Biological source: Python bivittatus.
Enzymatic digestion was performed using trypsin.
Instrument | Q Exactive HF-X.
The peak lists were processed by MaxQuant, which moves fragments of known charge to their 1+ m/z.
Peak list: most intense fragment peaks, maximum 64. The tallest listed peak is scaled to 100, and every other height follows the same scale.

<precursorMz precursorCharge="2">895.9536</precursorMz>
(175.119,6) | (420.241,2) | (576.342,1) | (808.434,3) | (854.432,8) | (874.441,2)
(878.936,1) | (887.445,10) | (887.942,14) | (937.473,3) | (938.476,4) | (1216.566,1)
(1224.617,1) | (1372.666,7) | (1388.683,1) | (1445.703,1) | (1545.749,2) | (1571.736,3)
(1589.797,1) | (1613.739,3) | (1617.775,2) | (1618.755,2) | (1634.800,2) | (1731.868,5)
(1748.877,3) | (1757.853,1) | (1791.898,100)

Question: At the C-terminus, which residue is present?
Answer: Residue: arginine (R).

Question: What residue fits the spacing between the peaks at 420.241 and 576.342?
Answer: Delta = 156.101; match: arginine (R) (residue mass 156.101).

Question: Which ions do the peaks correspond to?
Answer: 175.12 = y1 | 808.43 = y8 | 937.47 = y9 | 420.24 = b1 | 576.34 = b2 | 854.43 = b4 | 1224.62 = b8 | 1545.75 = b11 | 887.45 = precursor-NH3 2+ | 887.94 = precursor-NH3 2+ isotope

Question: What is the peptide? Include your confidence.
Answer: [TMTpro]-DRYDELGAYGTAR - 99%